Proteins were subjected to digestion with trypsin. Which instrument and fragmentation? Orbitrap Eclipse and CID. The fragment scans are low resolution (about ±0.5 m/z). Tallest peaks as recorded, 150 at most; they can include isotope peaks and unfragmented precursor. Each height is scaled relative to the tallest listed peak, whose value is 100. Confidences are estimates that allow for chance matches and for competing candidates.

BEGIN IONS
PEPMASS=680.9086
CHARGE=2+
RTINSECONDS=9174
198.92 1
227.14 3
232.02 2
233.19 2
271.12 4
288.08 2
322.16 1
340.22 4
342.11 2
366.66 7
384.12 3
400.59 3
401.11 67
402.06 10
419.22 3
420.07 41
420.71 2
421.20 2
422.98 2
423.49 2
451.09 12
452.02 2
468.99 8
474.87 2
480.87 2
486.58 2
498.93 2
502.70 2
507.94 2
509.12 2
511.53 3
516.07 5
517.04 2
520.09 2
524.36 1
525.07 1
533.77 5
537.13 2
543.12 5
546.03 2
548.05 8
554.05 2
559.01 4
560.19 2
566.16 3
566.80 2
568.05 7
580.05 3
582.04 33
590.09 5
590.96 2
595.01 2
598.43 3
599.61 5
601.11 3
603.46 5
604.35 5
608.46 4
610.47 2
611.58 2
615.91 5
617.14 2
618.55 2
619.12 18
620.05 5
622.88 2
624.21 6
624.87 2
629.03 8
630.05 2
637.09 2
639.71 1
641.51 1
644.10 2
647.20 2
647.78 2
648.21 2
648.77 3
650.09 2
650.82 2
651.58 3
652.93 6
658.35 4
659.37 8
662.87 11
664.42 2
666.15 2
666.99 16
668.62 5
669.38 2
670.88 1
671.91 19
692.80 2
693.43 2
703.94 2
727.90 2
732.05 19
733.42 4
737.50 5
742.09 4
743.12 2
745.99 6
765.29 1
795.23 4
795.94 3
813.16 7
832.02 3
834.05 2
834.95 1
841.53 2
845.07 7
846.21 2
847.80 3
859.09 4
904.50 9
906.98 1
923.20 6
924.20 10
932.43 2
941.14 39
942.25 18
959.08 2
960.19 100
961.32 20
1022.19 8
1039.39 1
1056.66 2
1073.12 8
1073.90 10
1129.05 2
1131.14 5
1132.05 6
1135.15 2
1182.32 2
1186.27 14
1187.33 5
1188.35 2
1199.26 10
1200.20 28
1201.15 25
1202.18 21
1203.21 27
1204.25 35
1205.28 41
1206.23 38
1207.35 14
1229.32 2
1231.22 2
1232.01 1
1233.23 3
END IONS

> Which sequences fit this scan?
(tmtpro)-DQAILDIIR, probability 0.99

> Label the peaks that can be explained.
  401.11 y3
  402.06 y3 isotope
  420.07 b1
  516.07 y4
  517.04 y4 isotope
  548.05 b2
  601.11 b3-18
  619.12 b3
  620.05 b3 isotope
  629.03 y5
  630.05 y5 isotope
  671.91 p-18^2+
  732.05 b4
  795.23 y7-18
  924.20 y8-17
  941.14 y8
  960.19 b6
  961.32 b6 isotope
  1186.27 b8
  1187.33 b8 isotope

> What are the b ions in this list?
b1, b2, b3, b4, b6 and b8.

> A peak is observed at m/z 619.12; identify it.
mz=619.12; ion=b3; description=the first 3 residues (DQA), charge 1+

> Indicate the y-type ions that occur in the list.
y3, y4, y5 and y8.